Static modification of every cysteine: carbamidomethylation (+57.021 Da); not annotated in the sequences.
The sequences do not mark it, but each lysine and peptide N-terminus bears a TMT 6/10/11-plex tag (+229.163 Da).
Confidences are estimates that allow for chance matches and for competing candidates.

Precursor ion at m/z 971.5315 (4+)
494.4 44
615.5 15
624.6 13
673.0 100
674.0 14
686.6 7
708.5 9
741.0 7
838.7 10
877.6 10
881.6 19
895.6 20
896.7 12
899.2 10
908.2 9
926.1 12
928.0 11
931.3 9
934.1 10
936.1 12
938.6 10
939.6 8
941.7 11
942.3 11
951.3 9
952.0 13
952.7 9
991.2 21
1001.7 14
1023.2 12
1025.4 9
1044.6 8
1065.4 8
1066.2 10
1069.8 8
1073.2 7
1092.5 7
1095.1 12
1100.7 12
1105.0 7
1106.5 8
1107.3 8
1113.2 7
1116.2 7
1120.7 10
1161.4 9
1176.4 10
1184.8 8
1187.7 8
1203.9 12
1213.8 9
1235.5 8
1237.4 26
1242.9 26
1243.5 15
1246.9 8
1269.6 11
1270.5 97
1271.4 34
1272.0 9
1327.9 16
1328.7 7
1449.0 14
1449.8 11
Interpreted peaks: 881.6 [y7+]; 741.0 [y10++]; 877.6 [y12++]; 941.7 [y13++]; 991.2 [y14++]; 1105.0 [y16++]; 1161.4 [y17++]; 1270.5 [y19++]; 1327.9 [y20++]; 1449.0 [y22++]; 494.4 [b5++]; 1100.7 [b6+]; 615.5 [b7++]; 673.0 [b8++]; 708.5 [b9++]; 838.7 [b11++]; 895.6 [b12++]; 952.0 [b13++]; 1065.4 [b15++]; 1001.7 [b14++ or b20+++]
Rank 1: EVKGDLEN[Deamidated]AFLNLVQCIQNKPLYFADR [95%]
Modifications: deamidation on N8
Precursor mass error: +0.3 ppm
Bond coverage: 13 of 26
Protein's organism: Homo sapiens
Measured neutral mass: 3882.097 Da
Order taken from the database: E1-D5, C16-I17, Q18-K20, P21-R27

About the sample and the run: The material is from Homo sapiens. Protease for the digest: trypsin. Measured on Orbitrap Fusion (CID). The fragment scans are low resolution (about ±0.5 m/z).